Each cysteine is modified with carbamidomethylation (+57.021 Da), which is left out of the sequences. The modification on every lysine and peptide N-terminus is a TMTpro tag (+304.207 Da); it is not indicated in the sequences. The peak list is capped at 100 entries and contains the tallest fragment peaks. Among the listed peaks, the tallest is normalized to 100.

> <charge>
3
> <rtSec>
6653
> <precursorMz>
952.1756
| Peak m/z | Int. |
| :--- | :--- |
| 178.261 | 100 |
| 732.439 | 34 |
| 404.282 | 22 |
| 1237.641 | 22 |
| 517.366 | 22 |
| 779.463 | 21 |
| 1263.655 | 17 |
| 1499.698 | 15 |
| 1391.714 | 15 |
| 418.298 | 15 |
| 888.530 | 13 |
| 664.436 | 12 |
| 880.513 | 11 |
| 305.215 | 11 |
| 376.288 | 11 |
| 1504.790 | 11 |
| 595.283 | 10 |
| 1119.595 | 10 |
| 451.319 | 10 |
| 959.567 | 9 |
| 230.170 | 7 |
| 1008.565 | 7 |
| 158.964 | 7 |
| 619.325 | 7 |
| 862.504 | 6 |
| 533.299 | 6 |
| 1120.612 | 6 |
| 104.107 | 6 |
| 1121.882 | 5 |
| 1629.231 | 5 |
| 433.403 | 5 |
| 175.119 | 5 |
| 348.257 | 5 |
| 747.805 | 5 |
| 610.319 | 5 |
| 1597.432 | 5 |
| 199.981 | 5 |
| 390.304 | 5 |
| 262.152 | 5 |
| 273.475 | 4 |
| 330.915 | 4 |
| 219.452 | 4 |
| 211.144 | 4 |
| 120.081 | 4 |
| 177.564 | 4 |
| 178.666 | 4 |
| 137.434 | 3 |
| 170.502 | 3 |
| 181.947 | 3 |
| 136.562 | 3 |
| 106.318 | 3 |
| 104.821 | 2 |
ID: IVFDTQGDGILGAGSCAGVPILFSR [very high]
Molecular formula: C121[13C]7H205N31[15N]2O38S; Monoisotopic mass: 2853.5020 Da; Precursor error: +1.1 ppm; Bonds covered: 16 of 24; From protein: Nuclear pore complex protein Nup133 (Nup133, Q8R0G9); Organism: Mus musculus; Observed mass: 2853.505 Da
Assignments: {"y6": 732.439, "b9": 1237.641, "b2": 517.366, "b4": 779.463, "y12": 1263.655, "y14": 1391.714, "b1": 418.298, "y8": 888.530, "b3": 664.436, "b5": 880.513, "whole tag": 305.215, "y15": 1504.790, "y10": 1119.595, "y9": 959.567, "b6": 1008.565, "b5-H2O": 862.504, "y1": 175.119, "a1": 390.304, "y2": 262.152, "internal PI": 211.144, "imm. F": 120.081}

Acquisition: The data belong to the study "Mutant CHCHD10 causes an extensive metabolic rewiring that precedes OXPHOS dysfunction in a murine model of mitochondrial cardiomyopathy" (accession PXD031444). The sample material stems from Mus musculus. Sample conditions: material: heart. Digestion of the proteins employed trypsin. Mass spectrometer: Orbitrap Fusion Lumos. Fragmentation method: HCD.